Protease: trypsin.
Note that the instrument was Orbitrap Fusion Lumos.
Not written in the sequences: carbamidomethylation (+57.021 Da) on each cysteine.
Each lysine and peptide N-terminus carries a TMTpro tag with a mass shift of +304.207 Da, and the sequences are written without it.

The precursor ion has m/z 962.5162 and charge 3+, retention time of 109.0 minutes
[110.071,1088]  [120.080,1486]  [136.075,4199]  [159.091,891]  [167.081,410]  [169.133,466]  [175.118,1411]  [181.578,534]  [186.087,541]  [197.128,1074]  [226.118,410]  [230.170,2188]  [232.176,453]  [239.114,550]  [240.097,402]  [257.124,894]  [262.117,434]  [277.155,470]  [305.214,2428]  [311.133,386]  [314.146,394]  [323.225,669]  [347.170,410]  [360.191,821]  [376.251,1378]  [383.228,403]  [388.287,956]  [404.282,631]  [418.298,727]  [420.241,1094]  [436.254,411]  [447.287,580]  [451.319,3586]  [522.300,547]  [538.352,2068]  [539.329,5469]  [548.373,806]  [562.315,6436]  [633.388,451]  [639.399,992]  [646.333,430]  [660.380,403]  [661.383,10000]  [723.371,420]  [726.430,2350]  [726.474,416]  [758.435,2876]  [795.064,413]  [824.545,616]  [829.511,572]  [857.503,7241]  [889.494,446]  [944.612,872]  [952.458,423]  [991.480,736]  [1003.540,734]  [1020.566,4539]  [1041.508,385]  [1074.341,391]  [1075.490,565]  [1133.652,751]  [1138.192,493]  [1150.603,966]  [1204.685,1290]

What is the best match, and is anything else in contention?
- AADVPVYIAGQQAFFNYSTSK (confident, 99%)

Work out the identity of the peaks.
y1 = 451.319, y2 = 538.352, y3 = 639.399, y4 = 726.430, y5 = 889.494, y6 = 1003.540, y7 = 1150.603, b1 = 376.251, b2 = 447.287, b3 = 562.315, b4 = 661.383, b5 = 758.435, b6 = 857.503, b7 = 1020.566, b8 = 1133.652, b9 = 1204.685, a4 = 633.388, a6 = 829.511, VP-CO internal = 169.133, GQ internal = 186.087, VP internal = 197.128, QQ internal = 257.124, FN internal = 262.117, YI internal = 277.155, GQQ internal = 314.146, QAF internal = 347.170, PVY internal = 360.191, immonium F = 120.080, immonium Y = 136.075, intact tag = 305.214